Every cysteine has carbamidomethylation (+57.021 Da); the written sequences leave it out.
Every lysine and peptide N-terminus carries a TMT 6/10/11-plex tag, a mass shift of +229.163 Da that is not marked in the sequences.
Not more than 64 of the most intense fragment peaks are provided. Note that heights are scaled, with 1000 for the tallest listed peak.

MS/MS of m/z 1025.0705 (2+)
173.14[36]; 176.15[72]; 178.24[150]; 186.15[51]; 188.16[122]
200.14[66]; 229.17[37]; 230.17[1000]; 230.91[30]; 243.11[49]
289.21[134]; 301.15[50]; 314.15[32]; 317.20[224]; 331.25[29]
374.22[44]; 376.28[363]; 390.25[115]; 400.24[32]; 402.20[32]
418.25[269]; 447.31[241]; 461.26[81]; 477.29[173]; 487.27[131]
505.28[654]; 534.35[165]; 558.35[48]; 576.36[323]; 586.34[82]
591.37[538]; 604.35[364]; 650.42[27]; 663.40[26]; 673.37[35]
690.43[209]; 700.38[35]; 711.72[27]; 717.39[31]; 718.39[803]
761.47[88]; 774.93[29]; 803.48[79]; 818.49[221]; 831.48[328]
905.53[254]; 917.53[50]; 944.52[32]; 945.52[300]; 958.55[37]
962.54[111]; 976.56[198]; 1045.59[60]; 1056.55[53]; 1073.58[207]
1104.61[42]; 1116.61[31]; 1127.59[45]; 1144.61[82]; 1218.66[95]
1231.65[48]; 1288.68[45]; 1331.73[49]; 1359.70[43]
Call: STSVNLNQASGAVGSAK (confidence 99%)
Modified residues: only the fixed ones | Chemical formula: C80[13C]8H151N23[15N]2O30 | Calculated monoisotopic mass: 2048.1268 Da | Precursor mass error: -0.2 ppm | Explained intensity: 87% | Bond coverage: 16 of 16 | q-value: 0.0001 | Taxon: Homo sapiens | Observed mass: 2048.126 Da
Fragment ions: 230.17 whole tag, 243.11 int NQ, 289.21 a1, 301.15 int SVN, 314.15 int NQA, 317.20 b1, 376.28 y1, 390.25 a2, 400.24 b2-H2O, 402.20 int TSVN, 418.25 b2, 447.31 y2, 477.29 a3, 487.27 b3-H2O, 505.28 b3, 534.35 y3, 576.36 a4, 586.34 b4-H2O, 591.37 y4, 604.35 b4, 690.43 y5, 700.38 b5-H2O, 718.39 b5, 761.47 y6, 803.48 a6, 818.49 y7, 831.48 b6, 905.53 y8, 917.53 a7, 945.52 b7, 958.55 y9-H2O, 976.56 y9, 1045.59 a8, 1056.55 b8-NH3, 1073.58 b8, 1104.61 y10, 1127.59 b9-NH3, 1144.61 b9, 1218.66 y11, 1231.65 b10, 1359.70 b12

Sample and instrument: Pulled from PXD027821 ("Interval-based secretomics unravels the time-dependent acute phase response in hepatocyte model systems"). Source organism: Homo sapiens. Conditions of this sample: material: secretome (cell culture supernatant). Enzyme used for proteolysis: trypsin. Instrument: Q Exactive.